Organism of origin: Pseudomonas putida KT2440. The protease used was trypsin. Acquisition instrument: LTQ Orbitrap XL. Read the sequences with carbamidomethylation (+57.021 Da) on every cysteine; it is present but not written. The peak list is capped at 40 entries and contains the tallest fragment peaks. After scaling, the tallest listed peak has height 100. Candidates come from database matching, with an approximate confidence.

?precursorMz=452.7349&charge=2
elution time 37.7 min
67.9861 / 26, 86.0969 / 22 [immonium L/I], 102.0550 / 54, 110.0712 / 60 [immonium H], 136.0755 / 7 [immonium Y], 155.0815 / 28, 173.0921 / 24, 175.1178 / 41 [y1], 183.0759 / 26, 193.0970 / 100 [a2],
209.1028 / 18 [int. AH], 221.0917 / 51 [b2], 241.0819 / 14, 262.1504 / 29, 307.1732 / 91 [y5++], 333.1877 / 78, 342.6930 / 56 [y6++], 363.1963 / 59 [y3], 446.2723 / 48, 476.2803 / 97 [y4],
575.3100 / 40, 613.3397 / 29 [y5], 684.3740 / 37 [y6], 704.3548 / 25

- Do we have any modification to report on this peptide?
  No reportable modification.

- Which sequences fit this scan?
  GYAHISTR [99%]
Probable second peptide in the scan: EAEELASR (2+), giving y2 262.1504, y3 333.1877, y4 446.2723, y5 575.3100, y6 704.3548